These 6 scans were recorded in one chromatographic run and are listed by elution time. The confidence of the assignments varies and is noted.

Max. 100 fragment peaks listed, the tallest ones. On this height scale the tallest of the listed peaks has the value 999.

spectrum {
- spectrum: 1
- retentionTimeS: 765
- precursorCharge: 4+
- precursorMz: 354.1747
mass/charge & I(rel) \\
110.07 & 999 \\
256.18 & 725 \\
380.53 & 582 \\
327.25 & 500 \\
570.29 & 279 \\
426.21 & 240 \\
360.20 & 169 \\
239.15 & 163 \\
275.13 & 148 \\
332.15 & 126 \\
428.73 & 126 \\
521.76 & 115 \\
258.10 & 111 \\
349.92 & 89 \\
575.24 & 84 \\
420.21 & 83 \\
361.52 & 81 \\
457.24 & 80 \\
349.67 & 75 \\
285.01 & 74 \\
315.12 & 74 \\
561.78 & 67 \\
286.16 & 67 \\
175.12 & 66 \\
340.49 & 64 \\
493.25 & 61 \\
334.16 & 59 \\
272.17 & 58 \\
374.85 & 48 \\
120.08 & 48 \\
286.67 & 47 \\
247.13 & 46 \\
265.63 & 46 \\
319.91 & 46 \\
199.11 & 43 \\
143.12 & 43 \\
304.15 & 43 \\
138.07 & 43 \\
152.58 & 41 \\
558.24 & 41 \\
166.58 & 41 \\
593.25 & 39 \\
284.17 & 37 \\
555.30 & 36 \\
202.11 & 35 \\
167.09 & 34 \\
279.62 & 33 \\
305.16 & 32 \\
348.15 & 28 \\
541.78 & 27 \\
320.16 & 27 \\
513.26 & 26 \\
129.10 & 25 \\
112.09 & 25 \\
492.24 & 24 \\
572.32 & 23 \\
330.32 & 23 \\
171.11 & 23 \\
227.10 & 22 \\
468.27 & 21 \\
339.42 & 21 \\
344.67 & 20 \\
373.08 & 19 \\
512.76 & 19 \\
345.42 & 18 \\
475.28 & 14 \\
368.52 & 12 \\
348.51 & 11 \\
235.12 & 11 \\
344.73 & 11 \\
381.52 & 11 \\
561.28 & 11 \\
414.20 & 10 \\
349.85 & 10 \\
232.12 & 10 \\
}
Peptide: HHPE[+57.0215]HFSGRPR
How sure: 0.15
Alternatives: HH[+57.0215]PEHFSGRPR [0.10]; H[+57.0215]HPEHFSGRPR [0.05]
Marked peaks, assuming the first: 110.07 is immonium H | 112.09 is immonium R-NH3 | 120.08 is immonium F | 138.07 is b2(2+) | 175.12 is y1 | 235.12 is HP internal | 247.13 is a2 | 272.17 is y2 | 275.13 is b2 | 279.62 is b4(2+) | 286.16 is y7(3+) | 286.67 is y5(2+) | 319.91 is y10(4+) | 320.16 is y10(4+) iso1 | 348.15 is b5(2+) | 349.67 is prec-H2O(4+) | 349.92 is prec-NH3(4+) | 360.20 is y6(2+) | 380.53 is y9(3+) | 426.21 is y10(3+) | 428.73 is y7(2+) | 468.27 is y4-NH3 | 512.76 is y8-H2O(2+) | 521.76 is y8(2+) | 555.30 is y5-NH3 | 558.24 is b4 | 561.28 is y9-H2O(2+) | 561.78 is y9-NH3(2+) | 570.29 is y9(2+) | 572.32 is y5

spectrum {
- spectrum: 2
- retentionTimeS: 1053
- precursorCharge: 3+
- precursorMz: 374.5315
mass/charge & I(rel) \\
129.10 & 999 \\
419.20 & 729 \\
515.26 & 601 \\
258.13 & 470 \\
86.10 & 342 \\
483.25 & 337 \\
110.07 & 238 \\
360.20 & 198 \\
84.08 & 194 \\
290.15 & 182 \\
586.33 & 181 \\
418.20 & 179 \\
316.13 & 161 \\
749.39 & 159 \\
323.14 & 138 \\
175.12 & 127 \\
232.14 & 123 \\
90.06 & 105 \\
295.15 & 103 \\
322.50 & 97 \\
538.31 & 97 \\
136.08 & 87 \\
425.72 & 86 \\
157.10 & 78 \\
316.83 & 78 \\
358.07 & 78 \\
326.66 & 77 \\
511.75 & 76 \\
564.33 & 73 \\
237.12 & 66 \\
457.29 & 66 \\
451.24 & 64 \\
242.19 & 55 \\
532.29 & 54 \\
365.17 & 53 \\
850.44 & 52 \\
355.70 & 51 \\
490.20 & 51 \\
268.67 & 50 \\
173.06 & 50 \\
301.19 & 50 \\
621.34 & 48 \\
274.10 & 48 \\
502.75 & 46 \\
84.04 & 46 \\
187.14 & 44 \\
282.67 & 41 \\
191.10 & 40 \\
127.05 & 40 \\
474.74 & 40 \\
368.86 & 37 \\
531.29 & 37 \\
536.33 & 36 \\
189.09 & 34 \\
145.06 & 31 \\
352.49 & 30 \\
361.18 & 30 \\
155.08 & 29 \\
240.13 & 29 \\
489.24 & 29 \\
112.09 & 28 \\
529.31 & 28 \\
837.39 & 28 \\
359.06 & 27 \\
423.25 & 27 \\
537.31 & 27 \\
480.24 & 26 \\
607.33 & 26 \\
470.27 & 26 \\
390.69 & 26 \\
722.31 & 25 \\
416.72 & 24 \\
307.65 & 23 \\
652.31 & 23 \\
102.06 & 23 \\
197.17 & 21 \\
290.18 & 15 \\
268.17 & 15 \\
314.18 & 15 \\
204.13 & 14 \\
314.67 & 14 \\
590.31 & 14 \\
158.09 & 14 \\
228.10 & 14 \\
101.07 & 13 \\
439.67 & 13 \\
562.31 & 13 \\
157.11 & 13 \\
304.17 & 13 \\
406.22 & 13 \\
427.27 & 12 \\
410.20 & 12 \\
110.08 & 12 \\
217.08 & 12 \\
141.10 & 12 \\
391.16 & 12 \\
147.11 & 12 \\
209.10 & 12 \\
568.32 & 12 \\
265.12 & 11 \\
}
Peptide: [+43.0058]-LKGGAHPGEGR
How sure: 0.90
Marked peaks: 84.04 is immonium E-H2O | 84.08 is immonium K-NH3 | 86.10 is immonium L/I | 102.06 is immonium E | 110.07 is immonium H | 112.09 is immonium R-NH3 | 129.10 is a1 | 155.08 is PG internal | 157.10 is b1 | 157.11 is y1-H2O | 158.09 is y1-NH3 | 175.12 is y1 | 209.10 is AH internal | 232.14 is y2 | 258.13 is y5(2+) | 268.17 is b2-NH3 | 304.17 is b6(2+) | 314.18 is KGGA internal | 322.50 is y10(3+) | 323.14 is GGAH internal | 326.66 is y6(2+) | 361.18 is y3 | 368.86 is prec-NH3(3+) | 390.69 is y8(2+) | 410.20 is y9-H2O(2+) | 418.20 is y4 | 419.20 is y9(2+) | 470.27 is b5 | 474.74 is y10-NH3(2+) | 483.25 is y10(2+) | 515.26 is y5 | 590.31 is b6-NH3 | 607.33 is b6 | 652.31 is y6 | 837.39 is y9

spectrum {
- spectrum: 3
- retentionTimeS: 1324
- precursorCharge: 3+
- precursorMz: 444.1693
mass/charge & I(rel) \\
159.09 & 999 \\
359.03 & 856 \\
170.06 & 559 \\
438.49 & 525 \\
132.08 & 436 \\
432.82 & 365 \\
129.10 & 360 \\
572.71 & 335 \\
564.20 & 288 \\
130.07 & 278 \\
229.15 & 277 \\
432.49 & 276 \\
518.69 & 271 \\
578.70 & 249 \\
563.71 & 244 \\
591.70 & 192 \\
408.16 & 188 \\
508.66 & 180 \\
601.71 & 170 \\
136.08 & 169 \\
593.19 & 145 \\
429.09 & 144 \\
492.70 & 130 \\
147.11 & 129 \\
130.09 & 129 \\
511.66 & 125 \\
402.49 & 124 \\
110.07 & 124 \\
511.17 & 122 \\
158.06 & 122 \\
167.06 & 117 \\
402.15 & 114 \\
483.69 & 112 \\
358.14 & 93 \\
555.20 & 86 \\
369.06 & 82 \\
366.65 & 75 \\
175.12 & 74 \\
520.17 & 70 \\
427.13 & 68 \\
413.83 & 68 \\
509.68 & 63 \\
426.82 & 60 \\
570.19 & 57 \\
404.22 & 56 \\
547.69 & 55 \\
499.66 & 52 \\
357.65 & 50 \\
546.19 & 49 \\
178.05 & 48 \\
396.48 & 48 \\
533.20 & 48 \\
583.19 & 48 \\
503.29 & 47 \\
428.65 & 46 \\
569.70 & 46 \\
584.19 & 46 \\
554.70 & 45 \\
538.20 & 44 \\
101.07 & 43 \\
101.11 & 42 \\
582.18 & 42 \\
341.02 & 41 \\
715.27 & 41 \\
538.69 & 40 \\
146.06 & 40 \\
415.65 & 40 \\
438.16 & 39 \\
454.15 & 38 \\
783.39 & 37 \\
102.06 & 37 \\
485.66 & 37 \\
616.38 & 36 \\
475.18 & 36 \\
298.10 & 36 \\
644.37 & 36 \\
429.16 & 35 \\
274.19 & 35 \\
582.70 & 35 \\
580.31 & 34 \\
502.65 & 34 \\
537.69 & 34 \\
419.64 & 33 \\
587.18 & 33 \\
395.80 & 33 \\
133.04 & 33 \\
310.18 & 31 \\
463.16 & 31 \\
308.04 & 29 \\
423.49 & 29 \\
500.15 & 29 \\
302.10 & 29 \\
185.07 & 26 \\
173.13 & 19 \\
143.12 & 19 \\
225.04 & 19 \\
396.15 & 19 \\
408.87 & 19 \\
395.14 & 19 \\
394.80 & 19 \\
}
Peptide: WC[+57.0215]HDNGVNYK and a calcium ion in place of two protons (+37.947 Da), position not fixed by the fragments
How sure: 0.90
Marked peaks: 101.11 is immonium K | 110.07 is immonium H | 129.10 is y1-H2O | 130.09 is y1-NH3 | 133.04 is immonium C(cam) | 136.08 is immonium Y | 147.11 is y1 | 159.09 is immonium W | 310.18 is y2 | 415.65 is y7-NH3(2+) | 438.16 is prec-H2O(3+) | 438.49 is prec-NH3(3+) | 454.15 is b7(2+) | 483.69 is y8-H2O(2+) | 492.70 is y8(2+) | 502.65 is b8-NH3(2+) | 511.17 is b8(2+) | 511.66 is b8(2+) iso1 | 563.71 is y9-H2O(2+) | 564.20 is y9-NH3(2+) | 572.71 is y9(2+) | 580.31 is y5 | 584.19 is b9-NH3(2+)

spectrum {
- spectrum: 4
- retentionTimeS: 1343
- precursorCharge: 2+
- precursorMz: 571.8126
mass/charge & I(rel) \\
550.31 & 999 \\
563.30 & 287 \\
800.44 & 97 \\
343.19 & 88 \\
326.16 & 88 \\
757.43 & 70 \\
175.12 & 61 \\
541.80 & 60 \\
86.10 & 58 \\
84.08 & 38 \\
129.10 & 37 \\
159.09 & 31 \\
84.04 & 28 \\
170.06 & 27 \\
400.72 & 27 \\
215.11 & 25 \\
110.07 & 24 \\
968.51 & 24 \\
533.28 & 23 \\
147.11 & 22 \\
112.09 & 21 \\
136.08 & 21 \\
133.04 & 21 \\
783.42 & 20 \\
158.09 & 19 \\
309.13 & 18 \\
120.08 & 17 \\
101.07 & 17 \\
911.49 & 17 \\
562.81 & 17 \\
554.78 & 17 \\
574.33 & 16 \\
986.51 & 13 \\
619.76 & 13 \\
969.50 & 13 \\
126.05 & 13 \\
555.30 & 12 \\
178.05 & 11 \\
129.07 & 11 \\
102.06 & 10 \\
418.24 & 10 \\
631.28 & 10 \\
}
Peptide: WRPK[+43.0058]NSVGR
How sure: 0.90
Marked peaks: 112.09 is immonium R-NH3 | 158.09 is y1-NH3 | 159.09 is immonium W | 175.12 is y1 | 215.11 is y2-NH3 | 326.16 is b2-NH3 | 343.19 is b2 | 400.72 is y7(2+) | 418.24 is y4 | 562.81 is prec-H2O(2+) | 563.30 is prec-NH3(2+) | 783.42 is y7-NH3 | 800.44 is y7 | 911.49 is b7 | 968.51 is b8

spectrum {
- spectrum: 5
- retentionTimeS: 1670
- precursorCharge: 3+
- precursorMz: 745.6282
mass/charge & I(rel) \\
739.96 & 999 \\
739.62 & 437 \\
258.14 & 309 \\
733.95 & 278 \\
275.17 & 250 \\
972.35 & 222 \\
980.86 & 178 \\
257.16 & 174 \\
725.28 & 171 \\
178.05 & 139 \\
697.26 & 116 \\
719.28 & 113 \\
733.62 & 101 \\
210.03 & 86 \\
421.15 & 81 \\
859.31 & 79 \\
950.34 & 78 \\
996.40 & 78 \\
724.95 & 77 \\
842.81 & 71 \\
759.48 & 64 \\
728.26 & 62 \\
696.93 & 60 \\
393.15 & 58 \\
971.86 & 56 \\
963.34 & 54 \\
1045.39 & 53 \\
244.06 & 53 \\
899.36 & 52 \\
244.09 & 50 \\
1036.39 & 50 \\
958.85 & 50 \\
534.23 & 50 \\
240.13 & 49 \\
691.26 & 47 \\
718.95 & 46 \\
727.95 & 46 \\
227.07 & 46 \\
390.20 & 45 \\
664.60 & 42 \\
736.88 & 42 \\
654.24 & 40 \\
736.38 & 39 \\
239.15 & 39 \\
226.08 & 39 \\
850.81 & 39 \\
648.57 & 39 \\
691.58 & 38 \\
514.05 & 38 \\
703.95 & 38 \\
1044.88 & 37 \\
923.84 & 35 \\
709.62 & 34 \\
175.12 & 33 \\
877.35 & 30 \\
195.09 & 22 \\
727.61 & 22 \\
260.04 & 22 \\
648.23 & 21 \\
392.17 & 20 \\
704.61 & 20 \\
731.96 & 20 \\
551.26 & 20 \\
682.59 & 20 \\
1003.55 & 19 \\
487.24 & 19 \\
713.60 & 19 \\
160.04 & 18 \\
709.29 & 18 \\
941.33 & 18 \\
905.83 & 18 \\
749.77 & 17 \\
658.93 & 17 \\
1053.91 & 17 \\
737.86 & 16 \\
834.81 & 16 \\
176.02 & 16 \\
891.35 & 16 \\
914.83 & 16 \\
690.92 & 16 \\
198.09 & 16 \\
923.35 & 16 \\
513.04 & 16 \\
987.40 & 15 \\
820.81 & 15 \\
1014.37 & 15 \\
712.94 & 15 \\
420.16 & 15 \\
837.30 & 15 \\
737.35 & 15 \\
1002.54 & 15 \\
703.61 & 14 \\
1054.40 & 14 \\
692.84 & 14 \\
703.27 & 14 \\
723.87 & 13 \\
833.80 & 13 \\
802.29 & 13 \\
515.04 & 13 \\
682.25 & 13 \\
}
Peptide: QDGHLWC[+57.0215]STTSNYEQDQK + a calcium ion in place of two protons (+37.947 Da) (site open)
How sure: 0.90
Marked peaks: 195.09 is GH internal | 226.08 is b2-H2O | 227.07 is b2-NH3 | 244.09 is b2 | 257.16 is y2-H2O | 258.14 is y2-NH3 | 275.17 is y2 | 390.20 is y3 | 420.16 is b4-H2O | 421.15 is b4-NH3 | 534.23 is b5-NH3 | 551.26 is b5 | 664.60 is y16(3+) | 739.62 is prec-H2O(3+) | 739.96 is prec-NH3(3+) | 749.77 is y12(2+) | 833.80 is y13-H2O(2+) | 842.81 is y13(2+) | 850.81 is b14-NH3(2+) | 859.31 is b14(2+) | 899.36 is y14(2+) | 914.83 is b15-NH3(2+) | 923.35 is b15(2+) | 971.86 is b16-H2O(2+) | 972.35 is b16-NH3(2+) | 980.86 is b16(2+) | 987.40 is y16-H2O(2+) | 996.40 is y16(2+) | 1036.39 is b17-NH3(2+) | 1044.88 is b17(2+) | 1045.39 is y17-NH3(2+) | 1053.91 is y17(2+)

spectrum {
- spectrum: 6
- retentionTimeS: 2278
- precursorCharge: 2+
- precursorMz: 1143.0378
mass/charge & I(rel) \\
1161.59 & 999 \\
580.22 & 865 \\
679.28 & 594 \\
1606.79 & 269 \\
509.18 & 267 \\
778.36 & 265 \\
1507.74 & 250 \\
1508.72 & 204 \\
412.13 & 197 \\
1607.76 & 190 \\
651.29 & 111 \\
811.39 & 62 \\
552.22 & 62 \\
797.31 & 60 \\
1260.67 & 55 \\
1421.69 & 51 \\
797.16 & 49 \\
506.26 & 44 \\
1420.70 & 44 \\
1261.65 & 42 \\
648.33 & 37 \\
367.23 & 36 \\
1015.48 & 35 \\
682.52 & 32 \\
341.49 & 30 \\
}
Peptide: C[+39.9949]PGGGPAVVSC[+57.0215]VPGPVYAASSGQK
How sure: 0.35
Marked peaks: 367.23 is PAVV internal | 412.13 is b5 | 506.26 is y5 | 509.18 is b6 | 552.22 is a7 | 580.22 is b7 | 648.33 is y7 | 651.29 is a8 | 679.28 is b8 | 778.36 is b9 | 811.39 is y8 | 1161.59 is y12 | 1260.67 is y13 | 1420.70 is y14 | 1507.74 is y15 | 1606.79 is y16

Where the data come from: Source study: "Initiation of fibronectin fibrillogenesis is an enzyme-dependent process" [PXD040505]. Origin (species): Homo sapiens. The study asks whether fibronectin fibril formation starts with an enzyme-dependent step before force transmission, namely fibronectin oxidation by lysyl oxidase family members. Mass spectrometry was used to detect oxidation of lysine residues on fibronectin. The protease here was trypsin. Which fragmentation method? HCD.